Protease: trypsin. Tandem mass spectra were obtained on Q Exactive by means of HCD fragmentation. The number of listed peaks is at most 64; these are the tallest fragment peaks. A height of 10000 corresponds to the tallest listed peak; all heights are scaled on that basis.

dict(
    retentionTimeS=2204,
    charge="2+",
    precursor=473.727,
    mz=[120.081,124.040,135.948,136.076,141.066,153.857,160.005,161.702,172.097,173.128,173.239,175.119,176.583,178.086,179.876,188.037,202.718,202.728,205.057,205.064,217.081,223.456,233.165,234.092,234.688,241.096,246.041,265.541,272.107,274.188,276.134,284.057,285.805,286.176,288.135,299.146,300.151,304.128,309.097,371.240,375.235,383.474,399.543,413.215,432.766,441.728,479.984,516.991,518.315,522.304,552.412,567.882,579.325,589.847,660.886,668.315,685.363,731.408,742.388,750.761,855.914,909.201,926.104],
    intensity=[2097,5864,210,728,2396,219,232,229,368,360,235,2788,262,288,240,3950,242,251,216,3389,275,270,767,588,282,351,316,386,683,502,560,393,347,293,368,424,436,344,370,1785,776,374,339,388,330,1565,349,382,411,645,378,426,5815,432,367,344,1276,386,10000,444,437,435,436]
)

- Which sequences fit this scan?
  GM[+15.9949]YGFTVR (confidence 99%)

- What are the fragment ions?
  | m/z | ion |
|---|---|
| 175.12 | y1 |
| 274.19 | y2 |
| 375.24 | y3 |
| 522.30 | y4 |
| 579.33 | y5 |
| 742.39 | y6 |
| 205.06 | b2 |
| 141.07 | b2-64 |
| 304.13 | b3-64 |
| 441.73 | prec-64^2+ |
| 120.08 | imm(F) |
| 136.08 | imm(Y) |

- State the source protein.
  Heat-shock protein (THSYN_11770, A0A2K8U7K3), residues 53 to 60.